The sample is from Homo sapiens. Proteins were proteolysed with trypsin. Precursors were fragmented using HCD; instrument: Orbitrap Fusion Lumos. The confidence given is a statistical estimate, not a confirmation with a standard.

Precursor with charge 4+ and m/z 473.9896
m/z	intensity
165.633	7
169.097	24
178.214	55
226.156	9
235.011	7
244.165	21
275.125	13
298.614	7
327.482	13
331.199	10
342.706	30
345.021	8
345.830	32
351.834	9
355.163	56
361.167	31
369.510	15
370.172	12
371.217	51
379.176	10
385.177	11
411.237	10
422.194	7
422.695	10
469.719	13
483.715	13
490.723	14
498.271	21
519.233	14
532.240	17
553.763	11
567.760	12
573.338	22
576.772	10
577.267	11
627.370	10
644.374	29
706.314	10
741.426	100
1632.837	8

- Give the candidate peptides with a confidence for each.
  PASESPHHHTAPAK[+114.0429]SPK - confident, 99%

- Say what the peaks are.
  {"244.165": "y2", "331.199": "y3", "573.338": "y4", "644.374": "y5", "741.426": "y6", "371.217": "y6++", "169.097": "b2", "385.177": "b4", "706.314": "b7", "422.194": "b8++", "490.723": "b9++", "327.482": "b9+++", "361.167": "b10+++", "576.772": "b11++", "226.156": "y2-H2O", "532.240": "b10-H2O++", "567.760": "b11-H2O++", "275.125": "HH internal", "411.237": "PAK[+114.0429] internal", "498.271": "PAK[+114.0429]S internal"}

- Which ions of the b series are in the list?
  b2, b4, b7, b8, b9, b10 and b11.